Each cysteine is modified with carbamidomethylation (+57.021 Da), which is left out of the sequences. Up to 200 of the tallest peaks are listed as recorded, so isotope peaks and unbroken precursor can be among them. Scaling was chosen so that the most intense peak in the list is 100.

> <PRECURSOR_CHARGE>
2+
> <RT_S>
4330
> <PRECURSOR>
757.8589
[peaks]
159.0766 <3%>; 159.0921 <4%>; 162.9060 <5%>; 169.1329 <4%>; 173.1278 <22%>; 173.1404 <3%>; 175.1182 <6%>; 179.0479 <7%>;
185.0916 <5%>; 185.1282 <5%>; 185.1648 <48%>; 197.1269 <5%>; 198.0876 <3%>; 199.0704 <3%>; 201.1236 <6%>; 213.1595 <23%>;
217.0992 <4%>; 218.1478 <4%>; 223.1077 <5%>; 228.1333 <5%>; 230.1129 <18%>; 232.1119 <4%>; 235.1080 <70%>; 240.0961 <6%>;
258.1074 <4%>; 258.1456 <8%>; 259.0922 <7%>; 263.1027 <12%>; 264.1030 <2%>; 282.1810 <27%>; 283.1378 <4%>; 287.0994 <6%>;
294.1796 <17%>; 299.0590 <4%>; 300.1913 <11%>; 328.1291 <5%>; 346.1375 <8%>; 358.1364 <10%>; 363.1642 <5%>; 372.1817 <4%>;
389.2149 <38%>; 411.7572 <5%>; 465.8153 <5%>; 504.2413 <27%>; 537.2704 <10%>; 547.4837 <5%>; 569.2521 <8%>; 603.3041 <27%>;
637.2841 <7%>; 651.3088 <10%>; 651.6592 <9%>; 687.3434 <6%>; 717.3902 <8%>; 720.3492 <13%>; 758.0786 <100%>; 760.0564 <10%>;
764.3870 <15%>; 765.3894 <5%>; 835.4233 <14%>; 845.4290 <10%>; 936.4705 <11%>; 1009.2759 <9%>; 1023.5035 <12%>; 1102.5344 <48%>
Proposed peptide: DFTQSTALNNEFK
Confidence: 99%
Mods: none | Formula: C66H99N17O24 | Calculated monoisotopic mass: 1513.7049 Da | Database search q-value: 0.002 | Peptide ends: one end was not made by the enzyme
Peak annotations: y(2) 294.18 | y(4) 537.27 | y(5) 651.31 | y(6) 764.39 | y(7) 835.42 | y(8) 936.47 | y(9) 1023.50 | b(2) 263.10 | b(3)-18 346.14 | a(2) 235.11 | internal NNE 358.14 | b(2)+i 264.10 | y(6)+i 765.39

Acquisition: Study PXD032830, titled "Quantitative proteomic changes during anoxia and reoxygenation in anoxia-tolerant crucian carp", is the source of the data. Recorded for this sample: organism: Carassius carassius. Protein cleavage by trypsin. The peptides were measured on Q Exactive.